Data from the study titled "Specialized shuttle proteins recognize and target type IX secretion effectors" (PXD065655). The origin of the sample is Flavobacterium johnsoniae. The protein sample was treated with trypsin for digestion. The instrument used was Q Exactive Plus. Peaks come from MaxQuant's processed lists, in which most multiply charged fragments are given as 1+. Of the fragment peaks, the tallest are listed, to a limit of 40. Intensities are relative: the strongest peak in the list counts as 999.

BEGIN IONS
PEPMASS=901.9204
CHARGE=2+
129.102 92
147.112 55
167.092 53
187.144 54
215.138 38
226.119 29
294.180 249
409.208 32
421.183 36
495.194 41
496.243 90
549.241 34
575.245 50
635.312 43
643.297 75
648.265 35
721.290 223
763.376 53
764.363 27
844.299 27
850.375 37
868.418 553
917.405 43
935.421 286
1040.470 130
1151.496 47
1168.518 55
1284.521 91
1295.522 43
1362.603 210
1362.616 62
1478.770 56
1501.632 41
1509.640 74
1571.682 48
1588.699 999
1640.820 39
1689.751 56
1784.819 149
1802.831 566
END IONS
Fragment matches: 147.112 = y1, 294.180 = y2, 409.208 = y3, 496.243 = y4, 643.297 = y5, 868.418 = y7, 1040.470 = y9, 1168.518 = y10, 1362.603 = y11, 1588.699 = y13, 1689.751 = y14, 215.138 = b2, 635.312 = b5, 763.376 = b6, 935.421 = b8, 1509.640 = b13, 129.102 = y1-H2O, 1151.496 = y10-NH3, 1571.682 = y13-NH3, 917.405 = b8-H2O, 187.144 = a2, 1802.831 = prec, 226.119 = int PQ, 421.183 = int PEH(cam), 495.194 = int H(cam)QGD, 549.241 = int PEH(cam)Q, 575.245 = int PQFSD, 721.290 = int PEH(cam)QGD
Sequences that fit:
1) LTPEH(cam)QGDPQFSDFK (fairly high)
Modifications: carbamidomethylation on H5
Monoisotopic mass: 1801.8271 Da
Precursor error: -0.5 ppm
Explained intensity: 87%
Backbone bonds with an ion: 11 of 14
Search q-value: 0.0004
Protein match: Type IX secretion system membrane protein PorP/SprF (Fjoh_3951, A5FCV6)
Residues: 130-144
Precursor neutral mass: 1801.826 Da
Stretches of unproven order: P3-E4, G7-D8, P9-Q10